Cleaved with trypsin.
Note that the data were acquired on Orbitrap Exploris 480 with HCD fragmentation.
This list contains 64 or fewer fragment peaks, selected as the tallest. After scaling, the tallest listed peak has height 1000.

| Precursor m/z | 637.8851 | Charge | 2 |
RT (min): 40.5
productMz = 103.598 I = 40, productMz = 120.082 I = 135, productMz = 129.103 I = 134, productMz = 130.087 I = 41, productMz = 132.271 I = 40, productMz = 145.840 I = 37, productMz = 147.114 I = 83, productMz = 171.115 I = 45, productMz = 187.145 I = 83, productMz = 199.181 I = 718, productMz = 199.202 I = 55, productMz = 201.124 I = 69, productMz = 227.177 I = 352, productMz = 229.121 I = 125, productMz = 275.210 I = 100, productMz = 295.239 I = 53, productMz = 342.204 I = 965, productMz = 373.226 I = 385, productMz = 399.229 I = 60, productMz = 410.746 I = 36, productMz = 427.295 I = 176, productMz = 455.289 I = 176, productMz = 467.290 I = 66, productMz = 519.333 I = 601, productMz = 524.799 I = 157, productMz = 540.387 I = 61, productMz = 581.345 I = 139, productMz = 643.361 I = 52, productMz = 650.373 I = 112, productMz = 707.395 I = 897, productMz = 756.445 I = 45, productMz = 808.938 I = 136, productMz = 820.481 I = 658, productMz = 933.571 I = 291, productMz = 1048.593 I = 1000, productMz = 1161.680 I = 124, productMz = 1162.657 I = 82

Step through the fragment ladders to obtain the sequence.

Taking the precursor at m/z 637.8851 with its charge of 2+, we get a neutral mass of 1273.756 Da.

y series (read from the C-terminus; start 19.018, water plus a proton):
y1 147.114: +128.096 = K
y2 275.210: +128.096 = K
y4 519.333: +244.123 = a gap that could be F + P, or L/I + M
y5 650.373: +131.040 = M
y6 707.395: +57.022 = G
y7 820.481: +113.086 = L/I
y8 933.571: +113.090 = L/I
y9 1048.593: +115.022 = D
y10 1161.680: +113.087 = L/I
Gap from the last y ion to MH+: 113.08 = L/I

For the b series, read from the N-terminus and start from a proton (1.007):
b2 227.177: +226.170 = maybe L/I + L/I
b3 342.204: +115.027 = D
b4 455.289: +113.085 = L/I
b 756.445: +301.156 = an unassigned stretch

Sequence with mass gaps: LLDLLGM[244.123 Da]KK. Mass does not tell L from I, so L stands for either.

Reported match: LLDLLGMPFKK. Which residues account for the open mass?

Gap 244.123 -> PF (244.121)
The peptide's calculated mass is 1273.747 Da.

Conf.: high, 99%
Interpreted peaks:
immonium F: 120.082
y1-H2O: 129.103
y1-NH3: 130.087
y1: 147.114
LG internal: 171.115
a2: 199.181
LD-CO internal: 201.124
b2: 227.177
LD internal: 229.121
y2: 275.210
b3: 342.204
PFK internal: 373.226
DLLG internal: 399.229
y7++: 410.746
a4: 427.295
b4: 455.289
y8++: 467.290
y4: 519.333
y9++: 524.799
y10++: 581.345
y5: 650.373
y6: 707.395
b7: 756.445
y7: 820.481
y8: 933.571
y9: 1048.593
y10: 1161.680